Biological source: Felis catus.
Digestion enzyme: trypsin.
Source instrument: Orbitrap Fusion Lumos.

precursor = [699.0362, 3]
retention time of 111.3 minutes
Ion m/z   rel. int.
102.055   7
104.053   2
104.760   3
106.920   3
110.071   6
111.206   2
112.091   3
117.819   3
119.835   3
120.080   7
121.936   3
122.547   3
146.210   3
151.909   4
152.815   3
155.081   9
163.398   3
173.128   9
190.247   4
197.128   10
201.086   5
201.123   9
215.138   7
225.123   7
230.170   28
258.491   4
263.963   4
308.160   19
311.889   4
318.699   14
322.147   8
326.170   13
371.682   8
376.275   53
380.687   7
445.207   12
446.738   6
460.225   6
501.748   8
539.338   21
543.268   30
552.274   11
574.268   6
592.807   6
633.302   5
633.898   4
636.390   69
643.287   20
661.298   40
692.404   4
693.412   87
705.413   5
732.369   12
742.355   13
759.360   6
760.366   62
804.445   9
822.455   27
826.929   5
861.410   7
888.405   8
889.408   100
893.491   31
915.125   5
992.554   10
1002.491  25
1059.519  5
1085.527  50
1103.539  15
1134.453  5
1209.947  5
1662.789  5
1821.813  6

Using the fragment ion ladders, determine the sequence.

A precursor at m/z 699.0362 with charge 3+ means a neutral mass of 2094.087 Da.

The y ladder begins at 19.018 (water plus a proton) and is read from the C-terminus:
y1 376.275: +357.257 = K(+229.16)
y2 539.338: +163.063 = Y
y3 636.390: +97.052 = P
y4 693.412: +57.022 = G
y5 822.455: +129.043 = E
y6 893.491: +71.036 = A
y7 992.554: +99.063 = V
From the last y ion to the whole peptide (MH+): 1102.54 = a stretch of undetermined residues

b ions in order from the N-terminus, measured from a proton (1.007):
b2 460.225: +459.218 = perhaps D + D, after taking off the terminal +229.16
b3 574.268: +114.043 = N
b4 661.298: +87.030 = S
b5 760.366: +99.068 = V
b6 889.408: +129.042 = E
b7 1002.491: +113.083 = L/I
b8 1103.539: +101.048 = T

Reading, N- to C-terminus: [459.218]NSVELTVAEGPYK[+229.1629] (unresolved stretches are given as masses). L stands for leucine or isoleucine, which have the same mass.

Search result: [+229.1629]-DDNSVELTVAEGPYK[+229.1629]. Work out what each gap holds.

[+229.1629]-DD weighs 459.217, for the gap of 459.218.
Its calculated mass is 2094.089 Da, and the precursor gives 2094.087.

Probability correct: 0.99
Ion assignments: b6 at 889.408, y4 at 693.412, y3 at 636.390, b5 at 760.366, y1 at 376.275, b8-H2O at 1085.527, b4 at 661.298, y6 at 893.491, intact tag at 230.170, y5 at 822.455, b7 at 1002.491, y2 at 539.338, b4-H2O at 643.287, b8 at 1103.539, y3++ at 318.699, b5-H2O at 742.355, a5 at 732.369, y7 at 992.554, int LT-H2O at 197.128, int TV at 201.123, int TV-CO at 173.128, y5-H2O at 804.445, int GP at 155.081, int LT at 215.138, a6 at 861.410, imm E at 102.055, b2 at 460.225, b3 at 574.268, int AE at 201.086, a4 at 633.302